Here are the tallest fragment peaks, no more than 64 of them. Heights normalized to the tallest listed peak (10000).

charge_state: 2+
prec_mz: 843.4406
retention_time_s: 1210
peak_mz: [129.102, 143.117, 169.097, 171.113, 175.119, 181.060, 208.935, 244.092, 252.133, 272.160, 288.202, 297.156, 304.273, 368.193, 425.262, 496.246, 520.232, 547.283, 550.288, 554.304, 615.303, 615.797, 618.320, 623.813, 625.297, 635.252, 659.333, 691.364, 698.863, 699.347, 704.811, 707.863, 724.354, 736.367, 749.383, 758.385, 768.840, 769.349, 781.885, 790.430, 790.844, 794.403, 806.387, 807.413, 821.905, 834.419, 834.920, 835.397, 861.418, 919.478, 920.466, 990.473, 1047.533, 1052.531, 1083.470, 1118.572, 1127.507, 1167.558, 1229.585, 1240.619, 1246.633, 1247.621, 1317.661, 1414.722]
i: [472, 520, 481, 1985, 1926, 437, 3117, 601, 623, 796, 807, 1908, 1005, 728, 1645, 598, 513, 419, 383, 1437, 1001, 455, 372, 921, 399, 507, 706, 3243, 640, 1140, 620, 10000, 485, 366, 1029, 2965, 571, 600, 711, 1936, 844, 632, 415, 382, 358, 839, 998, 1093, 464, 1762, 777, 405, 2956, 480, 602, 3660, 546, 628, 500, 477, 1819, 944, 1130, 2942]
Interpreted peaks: y1+ (175.12), y2+ (288.20), y3+ (425.26), y4+ (554.30), y5+ (691.36), y6+ (790.43), y7+ (919.48), y8+ (1047.53), y9+ (1118.57), y10+ (1246.63), y10++ (623.81), y11+ (1317.66), y11++ (659.33), y12+ (1414.72), y12++ (707.86), y13++ (758.39), b2+ (171.11), b3+ (272.16), y10-NH3+ (1229.59), y10-NH3++ (615.30), y12-H2O++ (698.86), y12-NH3++ (699.35), b8-H2O+ (749.38), a2+ (143.12), parent-NH3++ (834.92), int(PA) (169.10), int(PAQ) (297.16), int(PAQA) (368.19), int(PAQAQE) (625.30)
Sequences that fit: {"VATPAQAQEVHEHIR": "99%"}
Precursor mass error: +1.3 ppm; Bonds covered: 13 of 14

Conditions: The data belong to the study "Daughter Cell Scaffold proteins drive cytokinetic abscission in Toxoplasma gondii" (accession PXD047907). The sample was prepared from Toxoplasma gondii GT1. Experimental condition: material: tachyzoites. Digestion was done with trypsin. The mass spectrometer used for acquisition was Q Exactive.